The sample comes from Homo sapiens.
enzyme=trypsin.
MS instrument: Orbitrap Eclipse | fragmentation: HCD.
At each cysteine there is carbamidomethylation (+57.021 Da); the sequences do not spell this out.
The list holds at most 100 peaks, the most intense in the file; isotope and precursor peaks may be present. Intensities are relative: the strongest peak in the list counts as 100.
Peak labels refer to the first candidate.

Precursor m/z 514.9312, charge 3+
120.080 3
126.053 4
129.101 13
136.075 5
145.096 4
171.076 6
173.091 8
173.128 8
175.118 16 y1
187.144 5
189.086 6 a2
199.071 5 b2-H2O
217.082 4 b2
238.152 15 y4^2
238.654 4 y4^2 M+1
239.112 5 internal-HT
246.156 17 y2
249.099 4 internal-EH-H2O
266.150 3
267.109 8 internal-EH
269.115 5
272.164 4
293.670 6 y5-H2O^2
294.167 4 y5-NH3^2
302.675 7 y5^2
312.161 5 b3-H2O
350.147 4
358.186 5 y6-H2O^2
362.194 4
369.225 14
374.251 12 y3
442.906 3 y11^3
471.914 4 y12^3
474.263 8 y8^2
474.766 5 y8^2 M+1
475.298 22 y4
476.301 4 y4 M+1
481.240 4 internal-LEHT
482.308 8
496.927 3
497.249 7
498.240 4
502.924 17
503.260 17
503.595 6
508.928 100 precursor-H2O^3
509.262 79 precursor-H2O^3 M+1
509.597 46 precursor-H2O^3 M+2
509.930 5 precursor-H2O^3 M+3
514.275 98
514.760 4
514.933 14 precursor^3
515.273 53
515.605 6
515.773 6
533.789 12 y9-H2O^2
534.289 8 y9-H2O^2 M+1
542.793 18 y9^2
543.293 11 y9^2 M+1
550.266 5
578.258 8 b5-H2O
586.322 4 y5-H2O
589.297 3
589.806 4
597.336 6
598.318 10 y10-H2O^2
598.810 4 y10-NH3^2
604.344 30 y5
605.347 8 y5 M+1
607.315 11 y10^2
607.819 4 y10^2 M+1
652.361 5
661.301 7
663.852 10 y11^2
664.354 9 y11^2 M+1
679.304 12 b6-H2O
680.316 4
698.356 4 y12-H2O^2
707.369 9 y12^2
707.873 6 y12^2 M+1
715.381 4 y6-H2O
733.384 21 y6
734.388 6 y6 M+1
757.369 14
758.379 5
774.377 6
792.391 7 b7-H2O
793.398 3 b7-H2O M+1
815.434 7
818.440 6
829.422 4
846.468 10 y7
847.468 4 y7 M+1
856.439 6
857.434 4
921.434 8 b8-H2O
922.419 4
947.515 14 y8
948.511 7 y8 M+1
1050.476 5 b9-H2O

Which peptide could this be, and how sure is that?
ESLEHTLEETKAR
Confidence: 99%
Next best: none in contention
Probably mixed in: TAVCDIPPR (2+, m/z 514.76): 173.09 (b2), 369.23 (y3), 482.31 (y4), 597.34 (y5), 757.37 (y6), 856.44 (y7)